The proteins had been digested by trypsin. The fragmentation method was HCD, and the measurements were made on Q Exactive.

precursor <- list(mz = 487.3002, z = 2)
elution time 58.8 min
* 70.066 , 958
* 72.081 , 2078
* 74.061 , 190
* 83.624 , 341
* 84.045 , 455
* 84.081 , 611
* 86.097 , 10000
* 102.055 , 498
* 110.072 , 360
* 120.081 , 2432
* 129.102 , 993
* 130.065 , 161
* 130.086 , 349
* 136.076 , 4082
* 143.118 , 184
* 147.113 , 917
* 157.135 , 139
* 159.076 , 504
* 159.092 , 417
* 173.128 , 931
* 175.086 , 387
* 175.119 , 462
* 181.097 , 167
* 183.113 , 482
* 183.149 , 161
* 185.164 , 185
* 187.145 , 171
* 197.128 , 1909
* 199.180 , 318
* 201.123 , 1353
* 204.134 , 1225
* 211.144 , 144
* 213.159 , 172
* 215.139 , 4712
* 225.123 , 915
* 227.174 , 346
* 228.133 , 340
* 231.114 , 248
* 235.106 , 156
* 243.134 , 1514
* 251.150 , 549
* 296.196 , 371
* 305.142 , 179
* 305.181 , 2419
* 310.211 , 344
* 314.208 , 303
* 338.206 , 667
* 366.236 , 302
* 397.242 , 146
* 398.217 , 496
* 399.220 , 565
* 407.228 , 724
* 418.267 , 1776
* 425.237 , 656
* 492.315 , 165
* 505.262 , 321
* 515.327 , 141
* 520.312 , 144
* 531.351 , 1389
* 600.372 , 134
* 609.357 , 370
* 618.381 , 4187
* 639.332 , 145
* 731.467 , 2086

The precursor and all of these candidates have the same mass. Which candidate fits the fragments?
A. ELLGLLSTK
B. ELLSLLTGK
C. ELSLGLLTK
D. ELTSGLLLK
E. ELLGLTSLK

B
Tally of matched b and y ions: 5 for A, 9 for B, 5 for C, 4 for D and 5 for E.

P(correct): 0.99
Peaks accounted for: immonium T 74.061, immonium E-H2O 84.045, immonium K-NH3 84.081, immonium L/I 86.097, a1 102.055, y1-H2O 129.102, y1-NH3 130.086, y1 147.113, internal TG 159.076, internal LL-CO 199.180, y4-NH3^2 201.123, y2 204.134, a2 215.139, b2-H2O 225.123, internal LL 227.174, b2 243.134, internal LLS-H2O 296.196, y3 305.181, internal LLS 314.208, b3-H2O 338.206, y7^2 366.236, y4 418.267, b4-H2O 425.237, y5 531.351, y6-H2O 600.372, y6 618.381, y7 731.467